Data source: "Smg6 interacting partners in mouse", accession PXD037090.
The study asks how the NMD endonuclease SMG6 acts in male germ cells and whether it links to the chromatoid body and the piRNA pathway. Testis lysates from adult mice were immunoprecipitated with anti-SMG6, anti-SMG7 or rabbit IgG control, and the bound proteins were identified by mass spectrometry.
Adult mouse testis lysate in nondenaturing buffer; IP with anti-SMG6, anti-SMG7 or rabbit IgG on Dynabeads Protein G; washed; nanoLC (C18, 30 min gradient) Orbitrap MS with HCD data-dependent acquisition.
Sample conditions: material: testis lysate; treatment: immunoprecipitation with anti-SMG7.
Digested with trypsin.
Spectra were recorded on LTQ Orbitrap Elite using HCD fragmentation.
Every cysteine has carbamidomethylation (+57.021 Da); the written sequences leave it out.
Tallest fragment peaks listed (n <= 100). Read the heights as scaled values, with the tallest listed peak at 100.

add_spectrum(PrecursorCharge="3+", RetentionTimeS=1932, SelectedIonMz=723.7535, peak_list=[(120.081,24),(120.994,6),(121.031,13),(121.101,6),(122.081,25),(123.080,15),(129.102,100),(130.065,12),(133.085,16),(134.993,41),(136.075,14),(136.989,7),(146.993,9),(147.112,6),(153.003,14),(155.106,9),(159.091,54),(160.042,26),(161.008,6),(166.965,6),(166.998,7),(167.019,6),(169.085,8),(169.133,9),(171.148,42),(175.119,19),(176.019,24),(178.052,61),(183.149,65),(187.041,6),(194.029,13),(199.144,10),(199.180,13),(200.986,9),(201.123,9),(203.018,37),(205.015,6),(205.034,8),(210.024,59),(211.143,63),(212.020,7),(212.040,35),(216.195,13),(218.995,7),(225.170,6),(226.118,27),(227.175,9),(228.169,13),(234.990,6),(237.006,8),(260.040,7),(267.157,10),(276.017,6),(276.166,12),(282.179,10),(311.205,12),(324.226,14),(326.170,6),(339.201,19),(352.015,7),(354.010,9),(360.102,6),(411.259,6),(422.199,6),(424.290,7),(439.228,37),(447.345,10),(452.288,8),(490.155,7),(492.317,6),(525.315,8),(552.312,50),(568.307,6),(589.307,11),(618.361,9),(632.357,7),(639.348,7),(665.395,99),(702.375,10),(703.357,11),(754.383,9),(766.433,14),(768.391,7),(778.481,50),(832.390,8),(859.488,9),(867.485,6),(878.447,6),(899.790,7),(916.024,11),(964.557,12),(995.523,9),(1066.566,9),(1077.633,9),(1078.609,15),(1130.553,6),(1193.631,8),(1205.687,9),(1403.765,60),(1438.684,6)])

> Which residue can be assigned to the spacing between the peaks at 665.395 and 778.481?
The two peaks differ by 113.086; this matches leucine or isoleucine (L/I), residue mass 113.084.

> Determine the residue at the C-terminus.
It is arginine (R).

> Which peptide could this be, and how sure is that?
GAPLISVKPLDNWLLIYTR (confidence 99%)

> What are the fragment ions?
175.12 y1 | 276.17 y2 | 439.23 y3 | 552.31 y4 | 665.40 y5 | 778.48 y6 | 964.56 y7 | 1078.61 y8 | 1193.63 y9 | 1403.77 y11 | 766.43 y12(2+) | 859.49 y14(2+) | 916.02 y15(2+) | 226.12 b3 | 339.20 b4 | 452.29 b5 | 1205.69 b12 | 422.20 y3-17 | 311.21 a4 | 424.29 a5 | 282.18 internal APL | 324.23 internal PLI | 326.17 internal PLD | 411.26 internal PLIS | 136.08 immonium Y | 159.09 immonium W

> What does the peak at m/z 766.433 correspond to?
The ion y12(2+) accounts for m/z 766.433: the last 12 residues (KPLDNWLLIYTR), charge 2+.

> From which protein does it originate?
Piwi-like protein 1 (Piwil1, Q9JMB7), residues 485 to 503.